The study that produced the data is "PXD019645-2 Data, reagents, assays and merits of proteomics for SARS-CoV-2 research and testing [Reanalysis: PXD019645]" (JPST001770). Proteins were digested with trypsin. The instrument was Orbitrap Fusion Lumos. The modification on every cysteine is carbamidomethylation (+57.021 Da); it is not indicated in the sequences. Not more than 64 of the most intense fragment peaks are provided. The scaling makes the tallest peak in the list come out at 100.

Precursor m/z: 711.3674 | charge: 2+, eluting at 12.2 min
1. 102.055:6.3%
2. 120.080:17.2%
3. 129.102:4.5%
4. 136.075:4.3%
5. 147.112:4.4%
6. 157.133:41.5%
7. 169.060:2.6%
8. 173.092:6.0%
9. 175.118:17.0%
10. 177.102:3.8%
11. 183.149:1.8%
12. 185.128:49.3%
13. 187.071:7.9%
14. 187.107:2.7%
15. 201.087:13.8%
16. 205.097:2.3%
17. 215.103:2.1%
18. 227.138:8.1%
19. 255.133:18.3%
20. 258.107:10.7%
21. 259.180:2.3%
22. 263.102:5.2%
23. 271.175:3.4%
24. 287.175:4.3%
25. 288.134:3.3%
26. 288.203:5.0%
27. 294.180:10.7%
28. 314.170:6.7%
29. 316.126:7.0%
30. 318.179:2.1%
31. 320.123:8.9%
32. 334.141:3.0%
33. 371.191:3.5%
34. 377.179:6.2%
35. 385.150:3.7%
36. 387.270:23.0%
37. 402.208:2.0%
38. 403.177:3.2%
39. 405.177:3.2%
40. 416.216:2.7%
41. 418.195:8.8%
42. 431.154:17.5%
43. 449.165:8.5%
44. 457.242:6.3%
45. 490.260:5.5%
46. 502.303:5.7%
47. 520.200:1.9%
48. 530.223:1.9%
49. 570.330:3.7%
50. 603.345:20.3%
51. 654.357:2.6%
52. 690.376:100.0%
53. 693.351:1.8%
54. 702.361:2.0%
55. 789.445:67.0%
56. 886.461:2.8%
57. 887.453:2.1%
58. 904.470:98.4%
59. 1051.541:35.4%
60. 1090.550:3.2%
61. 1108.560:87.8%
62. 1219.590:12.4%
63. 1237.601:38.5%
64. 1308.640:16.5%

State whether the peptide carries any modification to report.
No, none.

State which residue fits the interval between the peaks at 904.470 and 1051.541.
A gap of 147.071 fits phenylalanine (F), residue mass 147.068.

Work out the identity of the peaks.
175.12 = y1, 288.20 = y2, 387.27 = y3, 603.35 = y5, 690.38 = y6, 789.45 = y7, 904.47 = y8, 1051.54 = y9, 1108.56 = y10, 1237.60 = y11, 1308.64 = y12, 185.13 = b2, 314.17 = b3, 371.19 = b4, 271.18 = y2-NH3, 886.46 = y8-H2O, 887.45 = y8-NH3, 1090.55 = y10-H2O, 1219.59 = y11-H2O, 157.13 = a2, 702.36 = precursor-H2O 2+, 169.06 = EG-H2O internal, 173.09 = AE-CO internal, 177.10 = GF-CO internal, 187.07 = EG internal, 187.11 = VS internal, 201.09 = AE internal, 205.10 = GF internal, 215.10 = DV internal, 258.11 = AEG internal, 263.10 = FD internal, 316.13 = EGF-H2O internal, 320.12 = GFD internal, 334.14 = EGF internal, 405.18 = AEGF internal, 449.17 = EGFD internal, 102.06 = Imm-E, 120.08 = Imm-F

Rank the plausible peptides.
1. LAEGFDVSTDVIR (0.99)

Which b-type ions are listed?
b2, b3 and b4.

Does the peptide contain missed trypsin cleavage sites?
No.